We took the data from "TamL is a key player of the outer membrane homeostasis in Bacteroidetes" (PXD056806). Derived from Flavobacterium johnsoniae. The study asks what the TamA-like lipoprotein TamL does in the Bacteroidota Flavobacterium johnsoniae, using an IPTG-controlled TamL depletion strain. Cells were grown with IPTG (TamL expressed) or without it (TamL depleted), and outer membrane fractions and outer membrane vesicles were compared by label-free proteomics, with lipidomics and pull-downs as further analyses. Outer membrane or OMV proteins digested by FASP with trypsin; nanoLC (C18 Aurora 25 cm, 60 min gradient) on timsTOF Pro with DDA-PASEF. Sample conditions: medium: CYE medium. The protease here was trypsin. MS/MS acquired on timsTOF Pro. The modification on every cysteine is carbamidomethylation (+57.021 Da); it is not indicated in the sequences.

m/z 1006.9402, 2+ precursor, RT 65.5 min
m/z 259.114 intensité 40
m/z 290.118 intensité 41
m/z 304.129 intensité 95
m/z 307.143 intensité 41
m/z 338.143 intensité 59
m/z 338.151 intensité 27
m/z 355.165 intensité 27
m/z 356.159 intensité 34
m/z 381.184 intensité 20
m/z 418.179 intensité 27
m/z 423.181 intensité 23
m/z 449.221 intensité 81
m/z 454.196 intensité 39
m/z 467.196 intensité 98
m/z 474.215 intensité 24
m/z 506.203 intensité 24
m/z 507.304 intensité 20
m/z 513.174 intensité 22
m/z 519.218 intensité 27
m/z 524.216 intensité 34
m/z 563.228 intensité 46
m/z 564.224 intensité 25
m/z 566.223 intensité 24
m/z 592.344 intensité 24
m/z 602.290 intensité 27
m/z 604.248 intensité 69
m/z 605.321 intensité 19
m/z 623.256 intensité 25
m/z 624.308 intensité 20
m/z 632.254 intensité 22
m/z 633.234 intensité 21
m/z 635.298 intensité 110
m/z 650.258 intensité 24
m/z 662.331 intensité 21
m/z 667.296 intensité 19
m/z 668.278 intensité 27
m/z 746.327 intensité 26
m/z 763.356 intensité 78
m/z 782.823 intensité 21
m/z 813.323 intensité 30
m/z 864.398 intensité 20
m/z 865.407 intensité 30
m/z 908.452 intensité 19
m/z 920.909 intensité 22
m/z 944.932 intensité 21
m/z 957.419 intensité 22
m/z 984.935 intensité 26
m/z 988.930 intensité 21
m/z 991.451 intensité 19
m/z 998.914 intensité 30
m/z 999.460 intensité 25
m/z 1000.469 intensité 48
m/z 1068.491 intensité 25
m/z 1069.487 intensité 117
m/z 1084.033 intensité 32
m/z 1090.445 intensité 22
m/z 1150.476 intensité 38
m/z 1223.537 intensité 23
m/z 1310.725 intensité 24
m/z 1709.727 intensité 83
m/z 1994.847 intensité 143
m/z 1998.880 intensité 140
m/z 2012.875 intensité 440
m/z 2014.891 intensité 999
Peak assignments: 307.143 = y2 +CK; 449.221 = y4 +AA; 635.298 = y5 +W; 763.356 = y6 +Q; 864.398 = y7 +T; 1068.491 = y9 +GF; 1709.727 = y15; 920.909 = y16^2+ +M; 304.129 = b3 +TAM; 467.196 = b4 +Y; 524.216 = b5 +G; 668.278 = b7 +GS; 290.118 = y2-17; 746.327 = y6-17; 506.203 = b5-18; 563.228 = b6-18; 650.258 = b7-18; 813.323 = b8-18; 2012.875 = parent
Possible peptides:
  TAMYGGSYNGFTQWAACK, probability 0.99
Formula: C89H125N23O27S2; Share of listed intensity explained: 35%; Cleavages seen: 11 of 17; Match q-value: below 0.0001; Protein: Xaa-Pro dipeptidyl-peptidase C-terminal domain-containing protein (SAMN05444388_10272, A0A1M5IG32); Location: 138-155